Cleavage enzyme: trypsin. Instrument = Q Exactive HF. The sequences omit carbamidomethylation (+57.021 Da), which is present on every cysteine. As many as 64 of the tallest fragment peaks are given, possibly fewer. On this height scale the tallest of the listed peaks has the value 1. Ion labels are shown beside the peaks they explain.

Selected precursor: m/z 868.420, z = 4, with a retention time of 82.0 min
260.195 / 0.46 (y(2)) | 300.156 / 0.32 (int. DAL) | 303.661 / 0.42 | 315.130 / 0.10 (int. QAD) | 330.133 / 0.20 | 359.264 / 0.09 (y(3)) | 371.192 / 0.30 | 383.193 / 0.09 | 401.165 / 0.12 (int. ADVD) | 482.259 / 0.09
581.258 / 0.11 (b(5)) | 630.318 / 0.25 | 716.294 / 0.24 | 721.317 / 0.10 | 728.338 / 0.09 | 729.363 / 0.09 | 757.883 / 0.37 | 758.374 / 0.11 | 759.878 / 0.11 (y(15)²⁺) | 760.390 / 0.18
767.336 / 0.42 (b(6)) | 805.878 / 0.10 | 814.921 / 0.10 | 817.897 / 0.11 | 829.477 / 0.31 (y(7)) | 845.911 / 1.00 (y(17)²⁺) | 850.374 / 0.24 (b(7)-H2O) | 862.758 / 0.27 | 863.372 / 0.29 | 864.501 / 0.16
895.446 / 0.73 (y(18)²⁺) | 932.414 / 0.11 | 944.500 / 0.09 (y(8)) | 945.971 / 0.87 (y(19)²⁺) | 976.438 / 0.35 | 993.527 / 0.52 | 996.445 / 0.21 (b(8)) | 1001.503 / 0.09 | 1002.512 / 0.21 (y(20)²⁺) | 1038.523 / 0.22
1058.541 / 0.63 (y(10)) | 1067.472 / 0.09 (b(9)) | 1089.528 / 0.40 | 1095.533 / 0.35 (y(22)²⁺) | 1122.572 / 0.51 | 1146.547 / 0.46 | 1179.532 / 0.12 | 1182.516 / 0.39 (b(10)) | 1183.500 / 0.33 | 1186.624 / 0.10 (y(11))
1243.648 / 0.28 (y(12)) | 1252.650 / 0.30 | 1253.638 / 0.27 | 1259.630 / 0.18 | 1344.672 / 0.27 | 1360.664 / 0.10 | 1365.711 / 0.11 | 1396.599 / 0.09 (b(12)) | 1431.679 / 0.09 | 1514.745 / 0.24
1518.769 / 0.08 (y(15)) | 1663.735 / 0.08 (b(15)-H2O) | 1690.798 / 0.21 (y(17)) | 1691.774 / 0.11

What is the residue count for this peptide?
33 residues long.

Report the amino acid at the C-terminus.
Lysine (K)

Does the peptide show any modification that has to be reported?
Nope.

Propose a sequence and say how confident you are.
SYKSDWTQADVDALTVGDSSTGKGGDNLNEVLK
Confidence: 99%
Further peaks fit a co-eluting peptide: NRDQSDFILGPTHEETFTNLIR, charge 3, m/z 868.43; its peaks: 716.294 -> b(6); 976.438 -> b(8); 993.527 -> y(8); 1089.528 -> b(9); 1122.572 -> y(9); 1146.547 -> b(10); 1259.630 -> y(10); 1514.745 -> y(13)